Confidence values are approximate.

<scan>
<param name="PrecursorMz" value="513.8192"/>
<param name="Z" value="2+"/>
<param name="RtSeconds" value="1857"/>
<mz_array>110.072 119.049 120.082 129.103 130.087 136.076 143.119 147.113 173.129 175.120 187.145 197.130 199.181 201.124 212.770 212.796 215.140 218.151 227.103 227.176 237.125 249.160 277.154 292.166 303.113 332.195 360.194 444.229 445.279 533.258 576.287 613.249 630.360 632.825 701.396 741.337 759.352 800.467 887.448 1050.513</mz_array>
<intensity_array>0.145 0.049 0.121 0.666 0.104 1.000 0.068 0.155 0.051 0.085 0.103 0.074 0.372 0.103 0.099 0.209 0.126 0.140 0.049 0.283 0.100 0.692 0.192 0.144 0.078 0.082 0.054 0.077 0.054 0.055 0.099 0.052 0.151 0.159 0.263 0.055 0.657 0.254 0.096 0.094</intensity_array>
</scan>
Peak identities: y1 +K at 147.113 | y4 +GAG at 332.195 | y5 +I at 445.279 | y7 +GQ at 630.360 | y8 +A at 701.396 | y9 +V at 800.467 | b2 +LL at 227.176 | y1-18 at 129.103 | y1-17 at 130.087 | a2 at 199.181
Proposed sequence: LLVAGQIGAGK
Estimated confidence: low, 60%
Competing matches: ILVAGQIGAGK (very low, 35%)
The I/L forms fit the peaks equally well.
Probably co-isolated: YIITYKPEEGEAK, charge 3, m/z 514.27; its peaks: y2 at 218.151 | b2 at 277.154 | y5 at 533.258 | y7 at 759.352 | y8 at 887.448 | y9 at 1050.513

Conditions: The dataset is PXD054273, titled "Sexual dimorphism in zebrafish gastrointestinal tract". organism=Danio rerio. Proteolysis was carried out with trypsin. The instrument was Q Exactive HF, and the fragmentation method was HCD.